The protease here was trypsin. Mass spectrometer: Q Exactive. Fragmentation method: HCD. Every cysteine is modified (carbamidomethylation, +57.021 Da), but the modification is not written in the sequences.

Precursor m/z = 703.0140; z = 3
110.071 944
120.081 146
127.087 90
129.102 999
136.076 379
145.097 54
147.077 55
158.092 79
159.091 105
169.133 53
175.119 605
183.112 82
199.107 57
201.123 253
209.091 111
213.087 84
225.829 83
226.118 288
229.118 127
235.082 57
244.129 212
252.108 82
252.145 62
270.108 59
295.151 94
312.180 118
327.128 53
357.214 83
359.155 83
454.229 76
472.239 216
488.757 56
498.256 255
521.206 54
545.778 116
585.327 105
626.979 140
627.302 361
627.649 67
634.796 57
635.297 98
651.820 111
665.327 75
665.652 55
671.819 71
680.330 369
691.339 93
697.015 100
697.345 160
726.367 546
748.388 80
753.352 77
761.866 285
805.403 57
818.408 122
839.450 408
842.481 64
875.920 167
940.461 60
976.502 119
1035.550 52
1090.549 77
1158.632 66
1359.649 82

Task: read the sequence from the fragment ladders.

Precursor record: m/z 703.0140 | charge 3+ | neutral mass 2106.020 Da.

Reading the y ions from the C-terminus, with water plus a proton (19.018) as the start:
y1 175.119: +156.101 = R
y2 312.180: +137.061 = H
y3 498.256: +186.076 = W
y4 627.302: +129.046 = E
y5 726.367: +99.065 = V
y6 839.450: +113.083 = L/I
y7 976.502: +137.052 = H
y8 1090.549: +114.047 = N
y(n) 1359.649: +269.100 = an unassigned stretch
Gap between the last y ion and the whole peptide (MH+): 747.38 = an unassigned stretch

From a start of one proton (1.007), the b ions read from the N-terminal end:
b2 229.118: +228.111 = a gap that may be D + L/I, or E + V, or M + P (this step gives no order)
b3 357.214: +128.096 = K
b4 472.239: +115.025 = D
b5 585.327: +113.088 = L/I
b6 748.388: +163.061 = Y
b7 805.403: +57.015 = G

From b 805.403, y 1090.549 and the neutral mass: 212.08 = a gap that may be D + P (this step gives no order)

Combined: <228.111>KDLYG<212.08>NHLVEWHR. These steps give only the mass of each gap. L is written for L/I.

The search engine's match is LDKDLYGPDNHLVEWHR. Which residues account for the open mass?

- LD: calculated 228.111, observed 228.111
- PD: calculated 212.080, observed 212.08
The whole peptide comes to 2106.028 Da, against 2106.020 measured.

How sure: 0.99
Fragment matches:
  110.071 imm H
  136.076 imm Y
  158.092 y1-17
  159.091 imm W
  175.119 y1
  201.123 a2
  213.087 internal PD
  229.118 b2
  244.129 internal DK
  252.108 internal NH
  270.108 internal GPD
  295.151 y2-17
  312.180 y2
  327.128 internal PDN
  357.214 b3
  359.155 internal DKD
  454.229 b4-18
  472.239 b4
  488.757 y7^2
  498.256 y3
  545.778 y8^2
  585.327 b5
  626.979 y15^3
  627.302 y4
  634.796 b11^2
  651.820 y10^2
  671.819 y11-17^2
  680.330 y11^2
  691.339 b12^2
  697.015 precursor-18^3
  697.345 precursor-17^3
  726.367 y5
  748.388 b6
  753.352 y12-17^2
  761.866 y12^2
  805.403 b7
  818.408 y13^2
  839.450 y6
  875.920 y14^2
  976.502 y7
  1090.549 y8
  1359.649 y11